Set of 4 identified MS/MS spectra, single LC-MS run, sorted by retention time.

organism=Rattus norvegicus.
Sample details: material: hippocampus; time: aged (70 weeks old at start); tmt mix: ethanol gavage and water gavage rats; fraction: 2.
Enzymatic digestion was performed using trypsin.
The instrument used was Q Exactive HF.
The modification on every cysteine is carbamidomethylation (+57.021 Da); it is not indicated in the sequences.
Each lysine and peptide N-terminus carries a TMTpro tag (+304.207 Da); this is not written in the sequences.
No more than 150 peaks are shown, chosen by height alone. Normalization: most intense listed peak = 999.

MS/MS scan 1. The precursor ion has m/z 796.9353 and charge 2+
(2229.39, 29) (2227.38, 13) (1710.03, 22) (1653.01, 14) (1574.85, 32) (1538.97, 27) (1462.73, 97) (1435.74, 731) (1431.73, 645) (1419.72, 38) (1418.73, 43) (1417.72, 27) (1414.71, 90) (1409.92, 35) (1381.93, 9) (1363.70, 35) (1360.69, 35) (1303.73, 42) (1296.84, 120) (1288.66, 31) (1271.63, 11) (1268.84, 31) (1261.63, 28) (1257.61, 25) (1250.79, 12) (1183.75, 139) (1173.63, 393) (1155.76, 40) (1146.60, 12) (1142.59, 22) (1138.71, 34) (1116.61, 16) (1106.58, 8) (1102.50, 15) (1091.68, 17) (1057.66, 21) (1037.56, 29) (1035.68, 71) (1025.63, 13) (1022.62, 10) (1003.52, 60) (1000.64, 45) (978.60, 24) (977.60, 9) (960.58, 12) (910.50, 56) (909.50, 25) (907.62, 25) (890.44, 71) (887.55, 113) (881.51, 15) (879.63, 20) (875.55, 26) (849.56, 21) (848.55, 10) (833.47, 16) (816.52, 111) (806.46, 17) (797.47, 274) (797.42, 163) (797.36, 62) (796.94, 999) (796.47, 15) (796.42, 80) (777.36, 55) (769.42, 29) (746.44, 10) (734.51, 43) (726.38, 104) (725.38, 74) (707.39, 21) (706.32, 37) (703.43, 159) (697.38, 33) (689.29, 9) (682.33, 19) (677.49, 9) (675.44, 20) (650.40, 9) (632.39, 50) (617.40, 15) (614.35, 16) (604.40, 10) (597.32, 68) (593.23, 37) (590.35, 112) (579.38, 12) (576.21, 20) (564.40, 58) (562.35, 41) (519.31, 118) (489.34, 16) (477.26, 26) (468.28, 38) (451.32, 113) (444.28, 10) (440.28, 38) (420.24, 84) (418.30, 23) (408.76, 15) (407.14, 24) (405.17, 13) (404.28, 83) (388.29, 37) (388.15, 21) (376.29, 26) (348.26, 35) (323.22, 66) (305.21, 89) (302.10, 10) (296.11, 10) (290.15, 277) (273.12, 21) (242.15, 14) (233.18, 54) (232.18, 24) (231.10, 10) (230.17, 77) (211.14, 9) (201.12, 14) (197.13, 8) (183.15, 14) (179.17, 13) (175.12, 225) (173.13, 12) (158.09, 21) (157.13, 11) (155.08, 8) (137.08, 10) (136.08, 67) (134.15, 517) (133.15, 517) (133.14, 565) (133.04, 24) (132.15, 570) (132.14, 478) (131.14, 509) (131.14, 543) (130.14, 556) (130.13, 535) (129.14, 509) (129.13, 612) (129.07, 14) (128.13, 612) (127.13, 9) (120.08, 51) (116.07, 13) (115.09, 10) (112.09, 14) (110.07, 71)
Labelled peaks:
* 112.09 = immonium R-NH3
* 127.13 = reporter
* 128.13 = reporter
* 129.13 = reporter
* 129.14 = reporter
* 130.13 = reporter
* 130.14 = reporter
* 131.14 = reporter
* 131.14 = reporter
* 132.14 = reporter
* 132.15 = reporter
* 133.14 = reporter
* 133.15 = reporter
* 134.15 = reporter
* 158.09 = y_1-NH3
* 175.12 = y_1
* 242.15 = int ALG
* 273.12 = y_2-NH3
* 290.15 = y_2
* 305.21 = intact tag
* 388.15 = y_3-NH3
* 405.17 = y_3
* 420.24 = b_1
* 477.26 = b_2
* 562.35 = a_3
* 576.21 = y_5-NH3
* 590.35 = b_3
* 593.23 = y_5
* 675.44 = a_4
* 689.29 = y_6-NH3
* 703.43 = b_4
* 706.32 = y_6
* 777.36 = y_7
* 796.94 = prec(2+)
* 816.52 = b_5
* 887.55 = b_6
* 890.44 = y_8
* 1000.64 = b_7
* 1003.52 = y_9
* 1057.66 = b_8
* 1116.61 = y_10
* 1173.63 = y_11
* 1303.73 = b_10
Proposed peptide: DGLILALGMDDR - firm, 99%
Error: -0.2 ppm | Share of listed intensity explained: 65% | Cleavages seen: 11 of 11 | Neutral mass: 1591.856 Da

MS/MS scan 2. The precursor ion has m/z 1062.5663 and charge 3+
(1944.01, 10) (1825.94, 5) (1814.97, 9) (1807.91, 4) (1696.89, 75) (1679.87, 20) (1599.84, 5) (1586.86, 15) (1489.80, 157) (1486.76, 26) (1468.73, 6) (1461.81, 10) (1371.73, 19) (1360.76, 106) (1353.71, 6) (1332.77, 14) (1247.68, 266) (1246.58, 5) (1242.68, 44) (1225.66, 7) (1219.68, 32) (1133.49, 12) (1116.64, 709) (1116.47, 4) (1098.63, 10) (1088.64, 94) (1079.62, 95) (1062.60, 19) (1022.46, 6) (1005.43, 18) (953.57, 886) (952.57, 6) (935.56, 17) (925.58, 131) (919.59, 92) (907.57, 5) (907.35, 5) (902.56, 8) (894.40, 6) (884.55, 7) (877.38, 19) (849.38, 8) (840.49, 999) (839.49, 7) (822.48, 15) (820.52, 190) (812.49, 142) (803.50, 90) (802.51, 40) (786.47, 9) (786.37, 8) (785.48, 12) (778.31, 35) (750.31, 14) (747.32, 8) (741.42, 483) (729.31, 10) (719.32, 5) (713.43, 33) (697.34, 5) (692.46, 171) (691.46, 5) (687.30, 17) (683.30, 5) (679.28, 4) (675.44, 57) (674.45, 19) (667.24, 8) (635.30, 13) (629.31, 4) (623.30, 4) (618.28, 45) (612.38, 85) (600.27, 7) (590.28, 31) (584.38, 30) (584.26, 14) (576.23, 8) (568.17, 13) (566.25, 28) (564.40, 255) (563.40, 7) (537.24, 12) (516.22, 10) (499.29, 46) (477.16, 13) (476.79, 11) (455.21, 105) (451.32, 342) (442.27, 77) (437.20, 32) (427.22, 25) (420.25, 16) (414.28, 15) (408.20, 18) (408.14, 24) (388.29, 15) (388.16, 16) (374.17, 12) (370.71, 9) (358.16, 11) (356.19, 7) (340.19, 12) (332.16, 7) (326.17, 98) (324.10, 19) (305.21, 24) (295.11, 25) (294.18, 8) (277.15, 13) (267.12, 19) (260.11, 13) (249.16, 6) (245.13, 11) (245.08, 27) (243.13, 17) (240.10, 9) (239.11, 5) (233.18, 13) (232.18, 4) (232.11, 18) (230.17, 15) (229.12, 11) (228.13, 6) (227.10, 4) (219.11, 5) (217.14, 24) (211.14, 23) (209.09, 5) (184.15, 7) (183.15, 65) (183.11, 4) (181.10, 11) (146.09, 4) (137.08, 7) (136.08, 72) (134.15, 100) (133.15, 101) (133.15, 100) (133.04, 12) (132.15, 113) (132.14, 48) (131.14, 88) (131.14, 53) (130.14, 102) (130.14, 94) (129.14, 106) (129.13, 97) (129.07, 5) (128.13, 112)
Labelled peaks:
* 128.13 = reporter
* 129.13 = reporter
* 129.14 = reporter
* 130.14 = reporter
* 130.14 = reporter
* 131.14 = reporter
* 131.14 = reporter
* 132.14 = reporter
* 132.15 = reporter
* 133.04 = immonium C(cam)
* 133.15 = reporter
* 133.15 = reporter
* 134.15 = reporter
* 136.08 = immonium Y
* 137.08 = immonium Y+i
* 183.15 = int PI-CO
* 184.15 = int PI-CO+i
* 209.09 = int EP-H2O
* 211.14 = int PI
* 217.14 = int MI-CO
* 227.10 = int EP
* 228.13 = int VQ
* 229.12 = int EV
* 232.11 = int CV-CO
* 243.13 = int LE
* 245.08 = int DE
* 245.13 = int MI
* 249.16 = int IY-CO
* 260.11 = int CV
* 267.12 = int YM-CO
* 277.15 = int IY
* 295.11 = int YM
* 305.21 = intact tag
* 324.10 = int YC
* 326.17 = int PID
* 340.19 = int IEP
* 356.19 = int VQQ
* 358.16 = int IDE
* 374.17 = int MIE
* 388.16 = int CVQ
* 408.14 = int DEY
* 408.20 = int IYM
* 414.28 = a_1
* 442.27 = b_1
* 451.32 = y_1
* 455.21 = int EPID
* 499.29 = b_2
* 516.22 = int CVQQ
* 537.24 = int YMIE
* 564.40 = y_2
* 568.17 = int DEYC
* 584.38 = a_3
* 612.38 = b_3
* 618.28 = int PIDEY
* 674.45 = y_3-H2O
* 675.44 = y_3-NH3
* 692.46 = y_3
* 713.43 = a_4
* 741.42 = b_4
* 778.31 = int PIDEYC
* 802.51 = y_4-H2O
* 803.50 = y_4-NH3
* 812.49 = a_5
* 820.52 = y_4
* 822.48 = b_5-H2O
* 840.49 = b_5
* 902.56 = y_5-NH3
* 919.59 = y_5
* 925.58 = a_6
* 935.56 = b_6-H2O
* 953.57 = b_6
* 1079.62 = y_6
* 1088.64 = a_7
* 1098.63 = b_7-H2O
* 1116.64 = b_7
* 1219.68 = a_8
* 1225.66 = y_7-NH3
* 1242.68 = y_7
* 1247.68 = b_8
* 1332.77 = a_9
* 1353.71 = y_8-H2O
* 1360.76 = b_9
* 1371.73 = y_8
* 1461.81 = a_10
* 1468.73 = y_9-H2O
* 1486.76 = y_9
* 1489.80 = b_10
* 1586.86 = b_11
* 1599.84 = y_10
* 1679.87 = y_11-NH3
* 1696.89 = y_11
* 1807.91 = y_12-H2O
* 1814.97 = b_13
* 1825.94 = y_12
* 1944.01 = b_14
Proposed peptide: HGLEVIYMIEPIDEYCVQQLK - firm, 99%
Error: -0.8 ppm | Share of listed intensity explained: 93% | Cleavages seen: 20 of 20 | Neutral mass: 3184.677 Da

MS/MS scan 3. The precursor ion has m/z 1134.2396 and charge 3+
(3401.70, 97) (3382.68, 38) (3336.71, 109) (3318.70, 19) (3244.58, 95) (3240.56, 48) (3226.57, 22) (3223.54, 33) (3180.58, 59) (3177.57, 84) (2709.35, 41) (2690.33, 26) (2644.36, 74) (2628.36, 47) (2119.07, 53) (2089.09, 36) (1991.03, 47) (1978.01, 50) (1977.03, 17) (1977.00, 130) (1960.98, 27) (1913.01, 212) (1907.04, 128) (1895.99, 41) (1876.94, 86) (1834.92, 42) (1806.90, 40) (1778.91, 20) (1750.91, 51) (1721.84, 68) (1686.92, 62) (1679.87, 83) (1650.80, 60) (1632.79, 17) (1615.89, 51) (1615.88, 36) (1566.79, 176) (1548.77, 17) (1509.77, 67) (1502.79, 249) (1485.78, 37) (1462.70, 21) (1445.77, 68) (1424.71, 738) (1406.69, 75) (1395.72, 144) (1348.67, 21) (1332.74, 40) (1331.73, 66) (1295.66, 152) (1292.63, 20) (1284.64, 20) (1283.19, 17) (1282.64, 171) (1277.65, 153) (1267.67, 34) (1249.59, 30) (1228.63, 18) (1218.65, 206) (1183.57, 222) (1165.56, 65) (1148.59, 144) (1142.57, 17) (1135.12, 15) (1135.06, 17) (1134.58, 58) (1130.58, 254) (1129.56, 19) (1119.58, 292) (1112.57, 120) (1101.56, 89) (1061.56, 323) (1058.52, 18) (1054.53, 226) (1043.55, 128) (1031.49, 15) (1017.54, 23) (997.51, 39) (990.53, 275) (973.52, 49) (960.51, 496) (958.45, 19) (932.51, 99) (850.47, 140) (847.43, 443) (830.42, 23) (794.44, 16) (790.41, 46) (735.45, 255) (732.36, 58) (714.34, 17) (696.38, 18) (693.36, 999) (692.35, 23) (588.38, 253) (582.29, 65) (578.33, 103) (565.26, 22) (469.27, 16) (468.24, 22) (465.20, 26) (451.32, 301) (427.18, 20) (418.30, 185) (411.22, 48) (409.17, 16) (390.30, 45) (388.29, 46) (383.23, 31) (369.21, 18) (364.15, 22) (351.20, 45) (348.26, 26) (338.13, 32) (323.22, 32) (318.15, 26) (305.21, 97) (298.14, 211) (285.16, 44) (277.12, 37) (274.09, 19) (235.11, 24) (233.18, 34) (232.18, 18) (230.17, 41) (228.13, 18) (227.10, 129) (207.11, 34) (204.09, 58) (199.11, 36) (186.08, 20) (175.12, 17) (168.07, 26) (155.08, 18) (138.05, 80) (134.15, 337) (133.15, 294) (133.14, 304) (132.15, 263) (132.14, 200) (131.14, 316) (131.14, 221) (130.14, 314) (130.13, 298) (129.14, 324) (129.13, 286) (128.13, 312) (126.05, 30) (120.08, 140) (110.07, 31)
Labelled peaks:
* 110.07 = immonium H
* 120.08 = immonium F
* 128.13 = reporter
* 129.13 = reporter
* 129.14 = reporter
* 130.13 = reporter
* 130.14 = reporter
* 131.14 = reporter
* 131.14 = reporter
* 132.14 = reporter
* 132.15 = reporter
* 133.14 = reporter
* 133.15 = reporter
* 134.15 = reporter
* 155.08 = int PG
* 199.11 = int EP-CO
* 207.11 = int SF-CO
* 227.10 = int EP
* 228.13 = int NL
* 235.11 = int SF
* 277.12 = int FE
* 285.16 = int LGN
* 298.14 = int PEA
* 305.21 = intact tag
* 364.15 = int SFE
* 369.21 = int PGLT
* 390.30 = a_1
* 411.22 = int PEAL
* 418.30 = b_1
* 427.18 = int EPEA
* 451.32 = y_1
* 465.20 = int TSFE
* 468.24 = int PEALG
* 578.33 = b_2
* 582.29 = int PEALGN
* 588.38 = y_2
* 693.36 = b_3
* 735.45 = y_3
* 790.41 = b_4
* 847.43 = b_5
* 850.47 = y_4
* 932.51 = a_6
* 960.51 = b_6
* 990.53 = y_6-CH4SO
* 997.51 = y_5
* 1043.55 = b_7-H2O
* 1054.53 = y_6
* 1061.56 = b_7
* 1119.58 = y_7-CH4SO
* 1130.58 = b_8-H2O
* 1148.59 = b_8
* 1165.56 = y_7-H2O
* 1183.57 = y_7
* 1218.65 = y_8-CH4SO
* 1267.67 = a_9
* 1277.65 = y_20(2+)
* 1282.64 = y_8
* 1295.66 = b_9
* 1331.73 = y_9-CH4SO
* 1332.74 = y_9-CH4SO+i
* 1395.72 = y_9
* 1406.69 = b_10-H2O
* 1424.71 = b_10
* 1445.77 = y_10-CH4SO
* 1502.79 = y_11-CH4SO
* 1509.77 = y_10
* 1548.77 = y_11-H2O
* 1566.79 = y_11
* 1615.88 = y_12-CH4SO
* 1632.79 = b_12-H2O
* 1650.80 = b_12
* 1679.87 = y_12
* 1686.92 = y_13-CH4SO
* 1721.84 = b_13
* 1750.91 = y_13
* 1834.92 = b_14
* 1913.01 = y_15-CH4SO
* 1977.00 = y_15
* 1978.01 = y_15+i
* 2119.07 = b_17
* 2644.36 = y_22-CH4SO
* 2690.33 = y_22-H2O
Proposed peptide: ICDPGLTSFEPEALGNLVEGM(+15.99)DFHK - firm, 99%
Error: -0.2 ppm | Share of listed intensity explained: 83% | Cleavages seen: 23 of 24 | Neutral mass: 3399.697 Da

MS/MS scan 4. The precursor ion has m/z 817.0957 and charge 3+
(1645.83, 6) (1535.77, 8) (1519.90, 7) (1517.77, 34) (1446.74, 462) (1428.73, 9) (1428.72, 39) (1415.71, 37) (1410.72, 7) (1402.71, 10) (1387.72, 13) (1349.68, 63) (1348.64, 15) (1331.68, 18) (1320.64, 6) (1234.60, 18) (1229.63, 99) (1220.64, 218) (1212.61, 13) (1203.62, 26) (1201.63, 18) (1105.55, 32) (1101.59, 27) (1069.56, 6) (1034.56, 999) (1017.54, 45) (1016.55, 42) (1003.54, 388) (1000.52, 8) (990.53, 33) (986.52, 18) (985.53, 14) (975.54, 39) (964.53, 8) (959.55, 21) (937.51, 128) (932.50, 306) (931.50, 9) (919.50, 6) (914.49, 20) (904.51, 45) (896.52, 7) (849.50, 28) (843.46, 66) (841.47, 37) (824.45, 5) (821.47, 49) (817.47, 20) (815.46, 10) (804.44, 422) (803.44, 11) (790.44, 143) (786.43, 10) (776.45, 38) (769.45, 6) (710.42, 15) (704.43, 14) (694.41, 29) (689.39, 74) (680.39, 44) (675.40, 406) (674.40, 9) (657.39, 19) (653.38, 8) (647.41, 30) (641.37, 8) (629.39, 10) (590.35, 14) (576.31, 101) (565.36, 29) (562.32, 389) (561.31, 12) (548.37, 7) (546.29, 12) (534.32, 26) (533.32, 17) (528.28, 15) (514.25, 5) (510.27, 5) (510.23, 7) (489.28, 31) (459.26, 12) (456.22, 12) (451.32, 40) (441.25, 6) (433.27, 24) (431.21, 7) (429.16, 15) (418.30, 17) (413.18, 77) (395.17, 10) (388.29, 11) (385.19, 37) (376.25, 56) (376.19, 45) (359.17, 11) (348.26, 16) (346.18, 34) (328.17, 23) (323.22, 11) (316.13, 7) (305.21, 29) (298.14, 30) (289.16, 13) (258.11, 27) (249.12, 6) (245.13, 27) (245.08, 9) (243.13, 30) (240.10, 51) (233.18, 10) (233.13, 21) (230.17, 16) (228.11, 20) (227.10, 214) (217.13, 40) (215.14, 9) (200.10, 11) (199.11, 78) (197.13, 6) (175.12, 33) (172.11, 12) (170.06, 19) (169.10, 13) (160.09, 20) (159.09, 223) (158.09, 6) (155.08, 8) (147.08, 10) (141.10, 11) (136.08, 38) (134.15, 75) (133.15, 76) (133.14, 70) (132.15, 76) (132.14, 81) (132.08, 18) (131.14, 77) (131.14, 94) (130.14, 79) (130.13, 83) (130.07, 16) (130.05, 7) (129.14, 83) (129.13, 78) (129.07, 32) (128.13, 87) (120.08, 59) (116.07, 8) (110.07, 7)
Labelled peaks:
* 120.08 = immonium F
* 128.13 = reporter
* 129.13 = reporter
* 129.14 = reporter
* 130.13 = reporter
* 130.14 = reporter
* 131.14 = reporter
* 131.14 = reporter
* 132.14 = reporter
* 132.15 = reporter
* 133.14 = reporter
* 133.15 = reporter
* 134.15 = reporter
* 141.10 = int AP-CO
* 158.09 = y_1-NH3
* 159.09 = immonium W
* 160.09 = immonium W+i
* 169.10 = int AP
* 172.11 = int QA-CO
* 175.12 = y_1
* 197.13 = int TL-H2O
* 199.11 = int PE-CO
* 200.10 = int QA
* 215.14 = int TL
* 217.13 = int PF-CO
* 227.10 = int PE
* 228.11 = int PE+i
* 240.10 = int EQ-H2O
* 243.13 = int EL
* 245.13 = int PF
* 249.12 = int FT
* 258.11 = int EQ
* 289.16 = y_2
* 298.14 = int APE
* 305.21 = intact tag
* 316.13 = int EW
* 328.17 = int PFT-H2O
* 346.18 = int PFT
* 348.26 = a_1
* 359.17 = y_3-NH3
* 376.19 = y_3
* 376.25 = b_1
* 395.17 = int PEW-H2O
* 413.18 = int PEW
* 431.21 = int WPF
* 433.27 = b_2
* 459.26 = int PFTL
* 489.28 = y_4
* 510.23 = int PEWP
* 534.32 = a_3
* 546.29 = int PFTLS
* 562.32 = b_3
* 576.31 = y_5
* 647.41 = a_4
* 657.39 = b_4-H2O
* 675.40 = b_4
* 689.39 = y_6
* 776.45 = a_5
* 786.43 = b_5-H2O
* 790.44 = y_7
* 804.44 = b_5
* 904.51 = a_6
* 914.49 = b_6-H2O
* 919.50 = y_8-H2O
* 932.50 = b_6
* 937.51 = y_8
* 975.54 = a_7
* 985.53 = b_7-H2O
* 986.52 = b_7-NH3
* 1003.54 = b_7
* 1016.55 = y_9-H2O
* 1017.54 = y_9-NH3
* 1034.56 = y_9
* 1201.63 = a_9
* 1203.62 = y_10-NH3
* 1212.61 = b_9-NH3
* 1220.64 = y_10
* 1229.63 = b_9
* 1331.68 = y_11-H2O
* 1349.68 = y_11
* 1387.72 = a_10
* 1415.71 = b_10
* 1428.72 = y_12-H2O
* 1446.74 = y_12
* 1517.77 = y_13
* 1645.83 = y_14
Proposed peptide: AGELEQAPEWPFTLSISNR - firm, 99%
Error: +1.8 ppm | Share of listed intensity explained: 87% | Cleavages seen: 18 of 18 | Neutral mass: 2448.265 Da
Another precursor seems to contribute: IDFYFDENPYFENK, charge 3, m/z 817.08; its peaks: y_1 451.32, b_2 533.32, y_2 565.36, b_3 680.39, y_3 694.41, y_4 841.47, b_4 843.46, b_5 990.53, y_6 1101.59, b_6 1105.55, b_7 1234.60, b_8 1348.64